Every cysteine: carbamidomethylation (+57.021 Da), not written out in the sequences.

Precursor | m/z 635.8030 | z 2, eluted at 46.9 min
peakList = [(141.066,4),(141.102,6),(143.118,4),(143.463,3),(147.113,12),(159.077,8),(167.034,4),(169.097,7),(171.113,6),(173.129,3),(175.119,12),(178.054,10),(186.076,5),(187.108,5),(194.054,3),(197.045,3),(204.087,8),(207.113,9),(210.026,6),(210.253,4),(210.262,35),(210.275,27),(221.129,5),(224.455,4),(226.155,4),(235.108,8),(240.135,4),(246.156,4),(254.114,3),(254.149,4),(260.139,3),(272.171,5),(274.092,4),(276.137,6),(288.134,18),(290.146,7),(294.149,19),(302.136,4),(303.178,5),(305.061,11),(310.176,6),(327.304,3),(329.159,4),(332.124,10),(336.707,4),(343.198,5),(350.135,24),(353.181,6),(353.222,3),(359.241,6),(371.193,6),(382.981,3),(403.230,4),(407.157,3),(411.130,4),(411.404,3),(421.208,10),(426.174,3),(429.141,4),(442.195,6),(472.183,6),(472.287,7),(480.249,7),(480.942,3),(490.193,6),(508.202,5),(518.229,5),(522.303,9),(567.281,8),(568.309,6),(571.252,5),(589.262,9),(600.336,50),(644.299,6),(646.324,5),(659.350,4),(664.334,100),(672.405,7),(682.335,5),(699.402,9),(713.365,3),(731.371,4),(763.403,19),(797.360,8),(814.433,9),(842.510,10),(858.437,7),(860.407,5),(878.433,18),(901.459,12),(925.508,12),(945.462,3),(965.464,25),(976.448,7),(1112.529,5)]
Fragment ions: 141.07 -> b2-H2O | 147.11 -> y1 | 159.08 -> b2 | 276.14 -> y2-H2O | 288.13 -> b3-H2O | 294.15 -> y2 | 302.14 -> int(SDV) | 332.12 -> int(FSD-H2O) | 350.14 -> int(FSD) | 371.19 -> int(VPSS) | 480.25 -> y4 | 490.19 -> b5-H2O | 508.20 -> b5 | 518.23 -> int(PSSVM[+15.9949]) | 567.28 -> y5 | 589.26 -> b6-H2O | 600.34 -> y6-CH4SO | 646.32 -> y6-H2O | 664.33 -> y6 | 699.40 -> y7-CH4SO | 763.40 -> y7 | 814.43 -> y8-CH4SO | 878.43 -> y8 | 901.46 -> y9-CH4SO | 965.46 -> y9 | 1112.53 -> y10
Peptide candidates:
1) GTFSDVPSSVM[+15.9949]K	firm
Modified residues: oxidation on M11
Calculated monoisotopic mass: 1269.5911 Da
Precursor error: +0.3 ppm
Share of listed intensity explained: 49%
Organism: Mus musculus
Residues whose order the peaks leave open: G1-T2, S9-V10

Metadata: In terms of species, the sample is from Mus musculus. Sample details: material: cerebrospinal fluid. Cleavage enzyme: trypsin. Fragmentation was carried out by HCD, with Q Exactive HF as the instrument.